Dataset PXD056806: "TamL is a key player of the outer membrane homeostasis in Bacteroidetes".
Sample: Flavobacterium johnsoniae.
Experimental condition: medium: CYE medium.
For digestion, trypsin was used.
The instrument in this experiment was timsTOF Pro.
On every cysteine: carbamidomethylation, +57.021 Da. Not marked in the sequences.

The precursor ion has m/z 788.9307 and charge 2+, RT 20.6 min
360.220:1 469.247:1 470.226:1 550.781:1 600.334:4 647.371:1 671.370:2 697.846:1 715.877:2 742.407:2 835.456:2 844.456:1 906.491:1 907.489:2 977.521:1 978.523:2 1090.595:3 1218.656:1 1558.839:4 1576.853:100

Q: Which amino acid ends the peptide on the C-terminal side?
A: It is lysine (K).

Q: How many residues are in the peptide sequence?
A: 15 residues.

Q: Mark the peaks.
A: 360.220 is y3, 470.226 is b4-17, 550.781 is b11-18^2, 600.334 is b5, 647.371 is y6, 671.370 is b6, 715.877 is b14^2, 742.407 is b7, 835.456 is y8, 906.491 is y9, 977.521 is y10, 1090.595 is y11, 1576.853 is precursor

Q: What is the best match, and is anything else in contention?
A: KTQEIAATSSTVNVK
Reliability: near certain

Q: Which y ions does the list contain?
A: y3, y6, y8, y9, y10 and y11.

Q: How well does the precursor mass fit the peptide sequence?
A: Expected m/z 788.9307; deviation 0.0 ppm.

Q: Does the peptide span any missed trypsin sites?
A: Missed sites: 1, after K1.